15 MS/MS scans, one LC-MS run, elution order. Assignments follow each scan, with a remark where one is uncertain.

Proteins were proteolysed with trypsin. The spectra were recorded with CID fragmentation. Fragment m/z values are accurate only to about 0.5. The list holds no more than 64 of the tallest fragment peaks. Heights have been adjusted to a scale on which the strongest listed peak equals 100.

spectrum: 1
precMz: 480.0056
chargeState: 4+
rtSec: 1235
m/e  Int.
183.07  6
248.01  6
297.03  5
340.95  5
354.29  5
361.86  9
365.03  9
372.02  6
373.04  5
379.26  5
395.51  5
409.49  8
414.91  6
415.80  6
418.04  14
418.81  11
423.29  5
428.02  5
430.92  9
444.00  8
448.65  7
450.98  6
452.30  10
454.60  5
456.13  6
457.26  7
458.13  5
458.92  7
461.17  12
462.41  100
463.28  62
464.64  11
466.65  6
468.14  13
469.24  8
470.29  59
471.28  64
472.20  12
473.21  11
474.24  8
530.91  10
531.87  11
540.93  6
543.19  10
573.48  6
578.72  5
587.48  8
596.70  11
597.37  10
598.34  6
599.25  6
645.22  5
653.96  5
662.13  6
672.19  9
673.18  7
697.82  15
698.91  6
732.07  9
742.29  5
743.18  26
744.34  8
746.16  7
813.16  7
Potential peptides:
1. KGQHAAEIQPLAQ(+0.98)SHATK at M+1 | 0.85
Peaks accounted for: y(7) = 743.18, y(13)++ = 697.82, b(8)++ = 418.04, y(9)-H2O++ = 468.14, y(17)+++ = 596.70, y(5) = 543.19, b(10)++ = 530.91, y(6) = 672.19, b(7)++ = 361.86, y(7) iso1 = 744.34, y(4) = 456.13, y(2) = 248.01

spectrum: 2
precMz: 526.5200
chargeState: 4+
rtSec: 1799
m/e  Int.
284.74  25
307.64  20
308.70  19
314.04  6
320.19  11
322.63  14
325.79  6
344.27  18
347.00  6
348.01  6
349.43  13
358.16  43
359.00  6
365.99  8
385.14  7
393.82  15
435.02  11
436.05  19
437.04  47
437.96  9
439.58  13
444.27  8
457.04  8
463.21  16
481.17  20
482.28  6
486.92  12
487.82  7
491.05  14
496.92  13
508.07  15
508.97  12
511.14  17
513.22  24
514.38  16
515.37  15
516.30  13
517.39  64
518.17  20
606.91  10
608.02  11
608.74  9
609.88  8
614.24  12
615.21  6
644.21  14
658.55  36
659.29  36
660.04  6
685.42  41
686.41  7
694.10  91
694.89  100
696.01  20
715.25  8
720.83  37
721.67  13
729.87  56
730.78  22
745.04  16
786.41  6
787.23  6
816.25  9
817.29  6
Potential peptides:
1. IRDQMAATEQDKTPLQQ(+0.98)K at M+1 | 0.80
2. IRDQMAATEQ(+0.98)DKTPLQQK at M+1 | 0.10
Peaks accounted for, assuming the first: b(12)++ or y(12)++ = 694.10, y(4) = 517.39, y(13)++ = 729.87, b(6)++ or y(6)++ = 358.16, b(12)-H2O++ or y(12)-H2O++ = 685.42, y(11)++ = 658.55, b(4) = 513.22, b(13)++ = 745.04, b(7)++ = 393.82, b(5) = 644.21, b(5)++ = 322.63, y(5) = 614.24, b(8)++ = 444.27, b(3) = 385.14, y(5) iso1 = 615.21, b(7) = 786.41

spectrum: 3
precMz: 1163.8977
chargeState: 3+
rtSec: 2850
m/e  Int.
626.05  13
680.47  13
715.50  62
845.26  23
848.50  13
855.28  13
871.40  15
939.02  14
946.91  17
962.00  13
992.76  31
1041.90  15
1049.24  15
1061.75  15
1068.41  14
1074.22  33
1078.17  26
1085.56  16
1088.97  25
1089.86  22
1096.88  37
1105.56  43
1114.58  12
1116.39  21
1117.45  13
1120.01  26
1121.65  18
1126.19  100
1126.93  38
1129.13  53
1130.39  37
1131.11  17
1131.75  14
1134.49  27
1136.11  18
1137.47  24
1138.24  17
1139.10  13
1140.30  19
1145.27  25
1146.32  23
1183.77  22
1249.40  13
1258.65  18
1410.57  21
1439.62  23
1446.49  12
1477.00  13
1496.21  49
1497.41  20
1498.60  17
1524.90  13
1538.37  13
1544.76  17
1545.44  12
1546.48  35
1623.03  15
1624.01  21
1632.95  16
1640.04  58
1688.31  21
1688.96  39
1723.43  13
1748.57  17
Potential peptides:
1. IPSTVDSNYQQSSVNQPVN(+0.98)AMSSQAAN(+0.98)ARPTPK | 0.30
2. IPSTVDSNYQQSSVNQPVN(+0.98)AMSSQ(+0.98)AANARPTPK | 0.15
3. IPSTVDSNYQQSSVNQPVNAMSSQ(+0.98)AAN(+0.98)ARPTPK | 0.10
4. IPSTVDSNYQQSSVN(+0.98)QPVN(+0.98)AMSSQAANARPTPK | 0.05
Localization is not certain.
Peaks accounted for, assuming the first: y(32)+++ = 1126.19, y(31)++ = 1640.04, y(22)++ = 1129.13, b(10) = 1105.56, y(32)++ = 1688.96, y(29)++ = 1546.48, y(19)++ = 992.76, y(27)++ = 1439.62, b(31)++ = 1624.01, y(21)++ = 1085.56, y(17)++ = 871.40, y(20)++ = 1041.90, b(21)++ = 1131.75, b(29)++ = 1524.90, y(8) = 855.28, y(13)++ = 680.47

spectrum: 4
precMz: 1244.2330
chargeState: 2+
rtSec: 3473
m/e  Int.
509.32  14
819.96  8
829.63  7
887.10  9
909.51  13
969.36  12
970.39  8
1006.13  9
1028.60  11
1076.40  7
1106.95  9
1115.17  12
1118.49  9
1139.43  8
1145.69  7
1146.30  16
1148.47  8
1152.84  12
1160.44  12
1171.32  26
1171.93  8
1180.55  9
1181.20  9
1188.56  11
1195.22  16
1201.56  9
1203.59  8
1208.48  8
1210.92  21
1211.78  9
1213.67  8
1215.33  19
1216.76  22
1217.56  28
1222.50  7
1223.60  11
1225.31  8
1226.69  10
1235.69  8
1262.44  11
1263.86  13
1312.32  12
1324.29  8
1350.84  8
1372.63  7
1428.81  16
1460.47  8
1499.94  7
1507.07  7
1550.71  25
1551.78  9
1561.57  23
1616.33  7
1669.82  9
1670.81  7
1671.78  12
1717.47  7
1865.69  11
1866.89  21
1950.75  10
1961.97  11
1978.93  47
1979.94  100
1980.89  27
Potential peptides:
1. RPIPISTTAPPVQTPLPVIPHQK | 0.35
2. RPIPISTTAPPIQSPLPVIPHQK | 0.25
Another sequence also explains some of the peaks.
Peaks accounted for, assuming the first: b(19) = 1978.93, y(14) = 1550.71, y(4) = 509.32, a(9) = 909.51, b(18) = 1865.69, y(9) = 1028.60, b(19)-NH3 = 1961.97, b(21)++ = 1106.95, y(14) iso1 = 1551.78, b(16) = 1669.82, b(12)-NH3 = 1213.67, b(16) iso1 = 1670.81

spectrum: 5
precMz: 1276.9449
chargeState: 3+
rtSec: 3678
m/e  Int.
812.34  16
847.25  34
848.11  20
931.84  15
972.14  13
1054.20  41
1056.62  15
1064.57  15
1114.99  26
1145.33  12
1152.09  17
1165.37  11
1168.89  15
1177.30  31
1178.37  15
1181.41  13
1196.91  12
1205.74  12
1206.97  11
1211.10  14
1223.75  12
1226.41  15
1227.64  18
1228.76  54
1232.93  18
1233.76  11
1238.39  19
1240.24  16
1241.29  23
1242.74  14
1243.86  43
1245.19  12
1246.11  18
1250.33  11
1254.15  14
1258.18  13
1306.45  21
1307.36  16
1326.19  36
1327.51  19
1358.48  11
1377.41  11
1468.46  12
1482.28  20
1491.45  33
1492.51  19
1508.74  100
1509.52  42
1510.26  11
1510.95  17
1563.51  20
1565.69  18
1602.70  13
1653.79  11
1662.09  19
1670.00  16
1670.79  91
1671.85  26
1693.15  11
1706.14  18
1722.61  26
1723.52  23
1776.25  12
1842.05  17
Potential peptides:
1. SGGASEPLLPHQPSLETQLYC(+57.02)GQAEGGSEGPSTSGTLK at M+1 | 0.65
2. SGGASEPLLPHQPSLETQLYC(+57.02)GQ(+0.98)AEGGSEGPSTSGTLK | 0.10
3. SGGASEPLLPHQPSLETQ(+0.98)LYC(+57.02)GQAEGGSEGPSTSGTLK | 0.10
Peaks accounted for, assuming the first: y(29)++ = 1508.74, y(32)++ = 1670.79, y(36)+++ = 1228.76, b(25)++ = 1326.19, y(9) = 847.25, b(29)++ = 1491.45, y(13) = 1177.30, y(18) = 1722.61, y(18) iso1 = 1723.52, y(14) = 1306.45, y(9) iso1 = 848.11, y(26)++ = 1327.51, b(33)++ = 1662.09, b(34)++ = 1706.14, y(14) iso1 = 1307.36, b(9) = 812.34, b(23)++ or y(24)-H2O++ = 1226.41, y(13) iso1 = 1178.37, b(19)++ = 972.14, b(32)-H2O++ = 1602.70, y(15) = 1377.41, b(14) = 1358.48

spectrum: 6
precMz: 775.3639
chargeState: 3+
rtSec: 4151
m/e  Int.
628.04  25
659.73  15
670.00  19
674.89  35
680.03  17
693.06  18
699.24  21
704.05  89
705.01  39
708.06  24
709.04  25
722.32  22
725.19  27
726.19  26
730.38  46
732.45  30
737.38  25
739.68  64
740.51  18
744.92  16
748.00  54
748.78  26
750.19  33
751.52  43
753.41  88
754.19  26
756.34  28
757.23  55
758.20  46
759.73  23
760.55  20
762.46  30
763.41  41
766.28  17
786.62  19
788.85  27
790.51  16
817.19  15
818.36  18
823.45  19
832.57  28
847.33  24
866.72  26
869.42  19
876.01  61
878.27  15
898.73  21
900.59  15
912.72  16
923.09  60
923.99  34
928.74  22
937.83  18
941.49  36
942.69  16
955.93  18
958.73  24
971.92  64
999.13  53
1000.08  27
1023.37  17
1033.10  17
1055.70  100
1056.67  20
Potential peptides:
1. TIIDMSSAN(+0.98)GVDYVIM(+15.99)GMPHR | 0.35
2. TIIDMSSAN(+0.98)GVDYVIMGM(+15.99)PHR | 0.20
Localization is not certain.
Peaks accounted for, assuming the first: y(19)++ = 1055.70, y(13)++ = 753.41, y(16)++ = 876.01, y(18)++ = 999.13, y(17)++ = 941.49, y(15)++ = 832.57, y(14)++ = 788.85, b(18)++ = 958.73

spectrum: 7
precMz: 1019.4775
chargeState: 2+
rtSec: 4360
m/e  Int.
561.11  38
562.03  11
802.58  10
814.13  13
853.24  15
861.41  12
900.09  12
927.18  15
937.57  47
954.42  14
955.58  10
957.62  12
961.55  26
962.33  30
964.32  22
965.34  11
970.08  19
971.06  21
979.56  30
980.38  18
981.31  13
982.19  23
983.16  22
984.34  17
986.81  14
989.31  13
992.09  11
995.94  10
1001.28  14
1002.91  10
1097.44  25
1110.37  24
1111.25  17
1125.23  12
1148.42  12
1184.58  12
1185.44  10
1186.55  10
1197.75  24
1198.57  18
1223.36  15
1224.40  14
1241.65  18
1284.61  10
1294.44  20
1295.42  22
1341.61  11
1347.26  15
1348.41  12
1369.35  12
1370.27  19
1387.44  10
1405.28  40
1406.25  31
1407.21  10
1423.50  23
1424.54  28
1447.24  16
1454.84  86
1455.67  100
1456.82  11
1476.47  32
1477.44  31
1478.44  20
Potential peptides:
1. N(+0.98)AENAIEALKEYEPEMGK at M+1 | 0.85
Peaks accounted for: y(5) = 561.11, b(13) = 1476.47, b(13) iso1 = 1477.44, y(17)++ = 961.55, y(9) = 1110.37, y(12) = 1423.50, y(8) = 982.19, y(11) = 1294.44, y(9) iso1 = 1111.25, y(10) = 1223.36, y(7) = 853.24, y(10) iso1 = 1224.40, b(8) = 814.13, y(15)++ = 861.41, y(5) iso1 = 562.03

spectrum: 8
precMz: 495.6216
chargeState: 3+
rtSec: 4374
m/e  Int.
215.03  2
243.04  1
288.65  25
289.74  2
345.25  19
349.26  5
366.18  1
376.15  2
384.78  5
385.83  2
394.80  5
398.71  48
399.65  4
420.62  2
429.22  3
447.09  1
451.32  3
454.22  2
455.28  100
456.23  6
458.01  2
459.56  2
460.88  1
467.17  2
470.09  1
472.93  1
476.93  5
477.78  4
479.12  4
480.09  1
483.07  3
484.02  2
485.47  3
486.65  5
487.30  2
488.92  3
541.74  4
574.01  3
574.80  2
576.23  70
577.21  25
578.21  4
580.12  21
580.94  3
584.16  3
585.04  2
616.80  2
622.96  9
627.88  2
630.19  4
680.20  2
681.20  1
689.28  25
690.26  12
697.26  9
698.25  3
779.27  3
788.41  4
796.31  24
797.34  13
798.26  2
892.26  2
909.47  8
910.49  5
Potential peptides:
1. VGEALNLVIPFQGK | 0.90
Peaks accounted for: b(9)++ = 455.28, y(5) = 576.23, b(8)++ = 398.71, y(5)++ = 288.65, y(6) = 689.28, b(8) = 796.31, y(6)++ = 345.25, b(8) iso1 = 797.34, y(6) iso1 = 690.26, b(7) = 697.26, b(9) = 909.47, b(7)++ = 349.26, b(9) iso1 = 910.49, y(7)++ = 394.80, y(4) = 479.12, y(7) = 788.41, b(7) iso1 = 698.25, y(8)++ = 451.32, b(6) = 584.16, y(4) iso1 = 480.09

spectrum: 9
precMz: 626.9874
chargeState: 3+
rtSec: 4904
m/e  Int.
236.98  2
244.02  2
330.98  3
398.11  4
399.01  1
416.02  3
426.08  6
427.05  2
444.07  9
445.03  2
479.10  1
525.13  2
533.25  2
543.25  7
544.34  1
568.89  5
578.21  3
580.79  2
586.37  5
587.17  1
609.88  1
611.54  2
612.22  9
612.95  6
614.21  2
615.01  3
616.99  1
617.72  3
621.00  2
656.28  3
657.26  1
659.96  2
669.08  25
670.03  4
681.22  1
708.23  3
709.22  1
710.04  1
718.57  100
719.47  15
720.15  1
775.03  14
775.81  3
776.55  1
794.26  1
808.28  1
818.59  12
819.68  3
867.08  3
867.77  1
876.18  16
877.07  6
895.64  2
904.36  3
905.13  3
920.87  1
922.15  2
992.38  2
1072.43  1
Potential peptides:
1. HGYPLILYDVFPDVCK | 0.75
Peaks accounted for: b(10)++ = 586.37, y(11)++ = 656.28, b(15)++ = 867.08, b(11)++ = 659.96

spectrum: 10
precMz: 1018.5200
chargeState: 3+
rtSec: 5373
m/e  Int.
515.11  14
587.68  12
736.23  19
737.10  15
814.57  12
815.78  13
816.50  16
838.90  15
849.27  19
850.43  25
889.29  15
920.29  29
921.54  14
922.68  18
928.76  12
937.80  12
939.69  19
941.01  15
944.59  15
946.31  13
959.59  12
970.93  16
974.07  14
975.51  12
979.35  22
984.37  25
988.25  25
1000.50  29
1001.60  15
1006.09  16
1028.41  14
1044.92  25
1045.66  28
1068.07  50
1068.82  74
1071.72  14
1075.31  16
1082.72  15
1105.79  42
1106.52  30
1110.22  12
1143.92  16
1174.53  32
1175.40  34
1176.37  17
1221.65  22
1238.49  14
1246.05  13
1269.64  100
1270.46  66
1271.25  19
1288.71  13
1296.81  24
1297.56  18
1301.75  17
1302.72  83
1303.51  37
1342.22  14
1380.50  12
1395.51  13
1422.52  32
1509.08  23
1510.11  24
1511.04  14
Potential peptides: not identified

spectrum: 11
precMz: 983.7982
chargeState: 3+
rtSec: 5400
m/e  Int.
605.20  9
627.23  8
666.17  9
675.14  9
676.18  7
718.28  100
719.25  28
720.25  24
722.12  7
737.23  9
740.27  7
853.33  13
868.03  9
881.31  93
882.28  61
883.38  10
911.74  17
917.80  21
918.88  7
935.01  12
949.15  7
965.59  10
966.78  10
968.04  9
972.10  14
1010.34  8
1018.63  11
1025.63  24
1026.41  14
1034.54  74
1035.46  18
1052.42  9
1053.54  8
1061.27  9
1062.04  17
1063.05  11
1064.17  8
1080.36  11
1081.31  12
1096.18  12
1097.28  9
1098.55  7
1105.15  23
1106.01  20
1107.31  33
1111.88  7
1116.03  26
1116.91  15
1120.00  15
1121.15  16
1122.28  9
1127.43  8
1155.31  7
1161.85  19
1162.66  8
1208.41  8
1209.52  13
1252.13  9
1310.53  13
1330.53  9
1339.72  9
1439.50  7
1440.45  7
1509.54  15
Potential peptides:
1. SAILEILSSTVEDSGQYNC(+57.02)YIENASGK at M+1 | 0.80
Peaks accounted for: y(7) = 718.28, y(8) = 881.31, b(19)++ = 1034.54, y(8) iso1 = 882.28, b(20)-H2O++ = 1107.31, y(7) iso1 = 719.25, b(20)++ = 1116.03, b(19)-H2O++ = 1025.63, y(20)++ = 1105.15, y(16)++ = 917.80, y(21)++ = 1161.85, y(15)++ = 853.33, y(6) = 605.20, b(6) = 627.23, b(7) = 740.27, y(10) = 1155.31

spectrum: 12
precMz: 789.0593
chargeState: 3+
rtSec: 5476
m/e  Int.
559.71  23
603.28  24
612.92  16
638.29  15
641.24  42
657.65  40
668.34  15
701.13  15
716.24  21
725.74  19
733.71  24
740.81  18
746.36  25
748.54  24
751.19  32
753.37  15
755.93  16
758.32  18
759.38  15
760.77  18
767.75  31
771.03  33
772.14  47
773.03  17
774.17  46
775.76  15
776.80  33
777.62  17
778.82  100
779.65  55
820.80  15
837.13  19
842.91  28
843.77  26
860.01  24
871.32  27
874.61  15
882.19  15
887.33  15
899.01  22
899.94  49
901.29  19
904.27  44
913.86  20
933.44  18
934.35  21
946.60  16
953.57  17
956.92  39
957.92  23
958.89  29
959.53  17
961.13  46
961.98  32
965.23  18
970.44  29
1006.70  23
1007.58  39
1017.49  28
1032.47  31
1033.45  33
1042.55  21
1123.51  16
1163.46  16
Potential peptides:
1. GANALLQCEIAGTGPFEVNWFK | 0.35
Peaks accounted for: y(11)++ = 641.24, y(13)++ = 733.71, b(17)++ = 837.13, y(9) = 1123.51, y(10)++ or b(13)-H2O++ = 612.92, b(8)-H2O = 753.37, b(7) = 668.34

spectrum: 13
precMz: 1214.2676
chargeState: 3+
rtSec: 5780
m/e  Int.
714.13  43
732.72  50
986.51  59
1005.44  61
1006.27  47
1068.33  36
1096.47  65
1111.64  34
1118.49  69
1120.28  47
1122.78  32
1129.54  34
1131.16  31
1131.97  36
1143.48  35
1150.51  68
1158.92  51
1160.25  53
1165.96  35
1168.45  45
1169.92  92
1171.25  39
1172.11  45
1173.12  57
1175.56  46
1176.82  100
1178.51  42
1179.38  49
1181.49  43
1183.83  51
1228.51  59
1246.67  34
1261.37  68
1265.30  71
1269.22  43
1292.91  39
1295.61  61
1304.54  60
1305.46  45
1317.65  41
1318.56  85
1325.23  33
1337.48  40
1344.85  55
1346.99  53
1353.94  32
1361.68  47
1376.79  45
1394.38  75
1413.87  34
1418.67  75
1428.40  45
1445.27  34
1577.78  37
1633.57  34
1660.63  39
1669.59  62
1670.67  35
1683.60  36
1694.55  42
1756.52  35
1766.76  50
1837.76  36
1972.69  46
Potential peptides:
1. FVQIC(+57.02)KEEDFMQLSPQELISVISNDSLNVEK at M+1 | 0.45
2. FVQIC(+57.02)KEEDFMQ(+0.98)LSPQELISVISNDSLNVEK | 0.10
3. FVQIC(+57.02)KEEDFMQLSPQELISVISN(+0.98)DSLNVEK | 0.10
4. FVQIC(+57.02)KEEDFMQLSPQELISVISNDSLN(+0.98)VEK | 0.10
Peaks accounted for, assuming the first: b(22)++ = 1318.56, b(24)++ = 1418.67, y(10) = 1118.49, y(9) = 1005.44, y(12) = 1304.54, y(18)++ = 986.51, y(9) iso1 = 1006.27, b(23)++ = 1361.68, y(12) iso1 = 1305.46, b(19)++ = 1168.45, y(28)++ or b(28)++ = 1633.57

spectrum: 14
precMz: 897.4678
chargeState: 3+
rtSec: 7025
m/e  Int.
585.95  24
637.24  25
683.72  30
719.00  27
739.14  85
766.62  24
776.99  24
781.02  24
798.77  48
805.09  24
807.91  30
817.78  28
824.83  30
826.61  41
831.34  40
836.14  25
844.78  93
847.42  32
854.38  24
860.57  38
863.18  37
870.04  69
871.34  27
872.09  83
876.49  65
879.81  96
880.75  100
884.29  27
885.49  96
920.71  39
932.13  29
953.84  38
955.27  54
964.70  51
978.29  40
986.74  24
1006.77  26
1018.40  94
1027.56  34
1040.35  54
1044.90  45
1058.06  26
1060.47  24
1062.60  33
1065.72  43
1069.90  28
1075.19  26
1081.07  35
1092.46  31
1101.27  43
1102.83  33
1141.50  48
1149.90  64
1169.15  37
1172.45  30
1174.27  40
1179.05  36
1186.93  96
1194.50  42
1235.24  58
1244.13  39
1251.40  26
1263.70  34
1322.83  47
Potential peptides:
1. ISHTDLVIGCLVDLATGLMTFTANGK | 0.40
Peaks accounted for: b(21)++ = 1101.27, y(16)++ or b(16)++ = 826.61, b(24)++ = 1244.13, b(20)++ = 1027.56, b(13)++ = 683.72, y(6) = 637.24

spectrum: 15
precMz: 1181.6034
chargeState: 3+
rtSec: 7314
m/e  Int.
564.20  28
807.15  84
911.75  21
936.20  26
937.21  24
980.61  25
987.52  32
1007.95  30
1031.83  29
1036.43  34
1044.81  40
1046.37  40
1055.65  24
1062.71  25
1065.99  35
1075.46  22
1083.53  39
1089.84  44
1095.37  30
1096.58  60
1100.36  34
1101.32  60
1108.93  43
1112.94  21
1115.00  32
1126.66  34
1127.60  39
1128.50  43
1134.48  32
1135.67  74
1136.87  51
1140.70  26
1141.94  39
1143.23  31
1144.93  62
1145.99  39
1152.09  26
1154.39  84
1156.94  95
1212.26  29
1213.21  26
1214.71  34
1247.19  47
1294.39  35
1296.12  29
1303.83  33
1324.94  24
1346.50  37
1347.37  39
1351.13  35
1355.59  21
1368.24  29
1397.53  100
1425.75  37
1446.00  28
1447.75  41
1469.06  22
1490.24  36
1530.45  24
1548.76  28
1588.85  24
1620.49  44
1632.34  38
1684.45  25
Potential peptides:
1. NLIQLYAAIETSHEIILFMEYIEGGELFER at M+1 | 0.45
Peaks accounted for: y(7) = 807.15, b(19)++ = 1101.32, b(21)++ = 1247.19, y(17)++ = 1044.81, b(26)++ = 1490.24, b(22)++ = 1303.83, b(23)++ = 1368.24, y(4) = 564.20, y(8) = 936.20, b(29)++ = 1684.45, y(18)++ = 1112.94